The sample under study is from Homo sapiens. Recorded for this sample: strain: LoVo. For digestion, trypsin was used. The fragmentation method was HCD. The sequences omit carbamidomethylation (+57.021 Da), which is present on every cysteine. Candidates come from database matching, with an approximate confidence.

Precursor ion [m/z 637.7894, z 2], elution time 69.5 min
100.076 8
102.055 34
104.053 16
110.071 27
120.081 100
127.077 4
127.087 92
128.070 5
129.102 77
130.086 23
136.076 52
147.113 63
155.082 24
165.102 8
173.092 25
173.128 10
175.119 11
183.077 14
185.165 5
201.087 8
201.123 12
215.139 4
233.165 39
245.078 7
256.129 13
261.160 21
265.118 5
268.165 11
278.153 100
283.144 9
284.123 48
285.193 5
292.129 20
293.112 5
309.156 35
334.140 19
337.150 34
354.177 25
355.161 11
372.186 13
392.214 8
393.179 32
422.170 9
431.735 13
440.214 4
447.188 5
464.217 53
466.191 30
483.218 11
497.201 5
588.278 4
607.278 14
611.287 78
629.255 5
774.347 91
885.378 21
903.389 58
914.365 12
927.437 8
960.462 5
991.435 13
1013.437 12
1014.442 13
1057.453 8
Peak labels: 102.055: a1 | 104.053: Imm-M | 120.081: Imm-F | 129.102: y1-H2O | 130.086: y1-NH3 | 136.076: Imm-Y | 147.113: y1 | 173.092: a2 | 183.077: b2-H2O | 201.087: b2 | 265.118: EY-CO internal | 278.153: y2 | 293.112: EY internal | 334.140: FAD internal | 354.177: b3-H2O | 355.161: b3-NH3 | 372.186: b3 | 393.179: y3 | 447.188: y4-NH3 | 464.217: y4 | 483.218: b4-H2O | 497.201: YFAD internal | 611.287: y5 | 774.347: y6 | 885.378: y7-H2O | 903.389: y7
Putative peptide: EAK[+43.0058]EYFADMK (0.85) / [+43.0058]-EAKEYFADMK (0.10)
Molecular formula: C56H83N13O19S
Calculated mass: 1273.5649 Da
Explained intensity: 61%
Cleavages seen: 8 of 9
Source protein: DNA topoisomerase 2-alpha (TOP2A, P11388)
Position in protein: 623-632
Species: Homo sapiens
Observed mass: 1273.564 Da